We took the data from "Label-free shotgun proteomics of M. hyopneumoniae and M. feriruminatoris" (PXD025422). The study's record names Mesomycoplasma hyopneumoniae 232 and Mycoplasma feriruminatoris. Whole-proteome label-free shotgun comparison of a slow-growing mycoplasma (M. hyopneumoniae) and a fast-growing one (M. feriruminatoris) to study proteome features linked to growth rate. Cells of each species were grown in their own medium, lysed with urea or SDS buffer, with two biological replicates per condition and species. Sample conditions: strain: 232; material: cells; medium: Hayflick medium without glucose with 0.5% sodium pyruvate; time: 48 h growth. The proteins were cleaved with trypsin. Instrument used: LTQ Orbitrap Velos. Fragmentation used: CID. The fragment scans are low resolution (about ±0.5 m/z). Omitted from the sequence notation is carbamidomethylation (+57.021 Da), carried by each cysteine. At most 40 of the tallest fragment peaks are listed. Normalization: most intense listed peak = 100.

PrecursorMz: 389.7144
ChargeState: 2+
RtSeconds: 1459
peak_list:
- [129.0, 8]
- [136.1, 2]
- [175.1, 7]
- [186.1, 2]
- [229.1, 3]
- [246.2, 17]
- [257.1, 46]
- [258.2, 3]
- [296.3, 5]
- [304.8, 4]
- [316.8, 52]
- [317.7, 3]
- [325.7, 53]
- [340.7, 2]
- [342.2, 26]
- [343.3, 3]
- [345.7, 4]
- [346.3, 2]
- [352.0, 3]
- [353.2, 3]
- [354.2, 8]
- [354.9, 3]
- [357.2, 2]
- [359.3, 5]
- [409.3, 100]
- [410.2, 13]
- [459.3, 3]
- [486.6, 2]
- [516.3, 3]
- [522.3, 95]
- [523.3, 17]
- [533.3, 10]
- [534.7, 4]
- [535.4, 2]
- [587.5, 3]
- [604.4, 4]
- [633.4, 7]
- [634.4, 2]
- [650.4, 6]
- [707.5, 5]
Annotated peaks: y3 at 409.3, y4 at 522.3, y5++ at 325.7, b3 at 257.1, a4 at 342.2, y2 at 246.2, y4 iso1 at 523.3, y3 iso1 at 410.2, b5 at 533.3, b2 at 129.0, y6++ at 354.2, y5-NH3 at 633.4, y1 at 175.1, y5 at 650.4, y6 at 707.5, b6 at 604.4, b4-NH3 at 353.2, b5-NH3 at 516.3, y5-NH3 iso1 at 634.4, imm Y at 136.1
Putative peptide: AGQIYAR
Probability correct: 99%
Next best: -
Calculated monoisotopic mass: 777.4133 Da
Share of listed intensity explained: 80%
Bonds covered: 6 of 6
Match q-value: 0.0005
Taxon: Mesomycoplasma hyopneumoniae
Residues whose order the peaks leave open: none